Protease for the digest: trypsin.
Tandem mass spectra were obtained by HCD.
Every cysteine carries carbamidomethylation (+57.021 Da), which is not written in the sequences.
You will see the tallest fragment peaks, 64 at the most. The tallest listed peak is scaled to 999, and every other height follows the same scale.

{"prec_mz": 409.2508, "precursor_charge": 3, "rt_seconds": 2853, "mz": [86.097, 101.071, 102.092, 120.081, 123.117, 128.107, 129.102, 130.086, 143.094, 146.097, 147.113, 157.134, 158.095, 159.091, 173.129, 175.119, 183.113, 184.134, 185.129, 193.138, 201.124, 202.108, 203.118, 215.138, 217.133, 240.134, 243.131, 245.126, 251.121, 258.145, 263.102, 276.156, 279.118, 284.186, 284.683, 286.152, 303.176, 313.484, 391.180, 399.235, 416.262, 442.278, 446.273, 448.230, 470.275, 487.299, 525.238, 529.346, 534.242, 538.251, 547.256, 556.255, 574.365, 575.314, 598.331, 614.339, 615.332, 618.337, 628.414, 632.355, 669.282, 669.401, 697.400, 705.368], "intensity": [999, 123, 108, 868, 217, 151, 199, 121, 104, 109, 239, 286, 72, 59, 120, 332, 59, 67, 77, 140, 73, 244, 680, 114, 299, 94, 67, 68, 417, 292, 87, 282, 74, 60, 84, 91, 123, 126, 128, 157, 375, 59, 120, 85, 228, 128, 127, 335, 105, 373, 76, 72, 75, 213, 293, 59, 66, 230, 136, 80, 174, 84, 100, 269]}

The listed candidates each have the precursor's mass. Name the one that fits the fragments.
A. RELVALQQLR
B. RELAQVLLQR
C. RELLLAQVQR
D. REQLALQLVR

B

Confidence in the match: 99%
Marked peaks:
175.119 → y1
303.176 → y2
416.262 → y3
529.346 → y4
628.414 → y5
286.152 → b2
399.235 → b3
470.275 → b4
598.331 → b5
697.400 → b6
158.095 → y1-NH3
442.278 → a4
669.401 → a6
86.097 → imm. L/I
101.071 → imm. Q
Probably mixed in: LSGLWSR/2 at m/z 409.73, with b2 201.124, b3 258.145, y3 448.230, y5 618.337, y6 705.368